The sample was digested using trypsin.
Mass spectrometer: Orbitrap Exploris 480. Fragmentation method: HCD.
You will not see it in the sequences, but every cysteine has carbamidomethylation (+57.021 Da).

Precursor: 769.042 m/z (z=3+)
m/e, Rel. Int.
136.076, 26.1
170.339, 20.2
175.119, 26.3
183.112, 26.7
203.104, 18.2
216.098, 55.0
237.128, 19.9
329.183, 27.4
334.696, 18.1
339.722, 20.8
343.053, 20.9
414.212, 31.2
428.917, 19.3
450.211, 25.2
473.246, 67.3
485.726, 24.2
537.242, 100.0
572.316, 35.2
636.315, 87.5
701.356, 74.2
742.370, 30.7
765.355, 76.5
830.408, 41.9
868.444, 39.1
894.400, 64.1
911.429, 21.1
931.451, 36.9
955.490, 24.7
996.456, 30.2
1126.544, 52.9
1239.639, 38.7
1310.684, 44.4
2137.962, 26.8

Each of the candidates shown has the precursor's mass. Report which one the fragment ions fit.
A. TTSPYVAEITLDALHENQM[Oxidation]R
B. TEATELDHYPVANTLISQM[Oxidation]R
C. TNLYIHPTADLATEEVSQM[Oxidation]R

C, sequence TNLYIHPTADLATEEVSQM[Oxidation]R. The counts of b and y ions that match are 3 for A, 3 for B and 11 for C.

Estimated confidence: near certain, 99%
Peak assignments: y4 at 537.242, y5 at 636.315, y6 at 765.355, y6-CH4SO at 701.356, y4-CH4SO at 473.246, y7 at 894.400, b2 at 216.098, b10 at 1126.544, b12 at 1310.684, y7-CH4SO at 830.408, b11 at 1239.639, y8-CH4SO at 931.451, y5-CH4SO at 572.316, internal-YIH at 414.212, b3 at 329.183, y1 at 175.119, immonium Y at 136.076, y3 at 450.211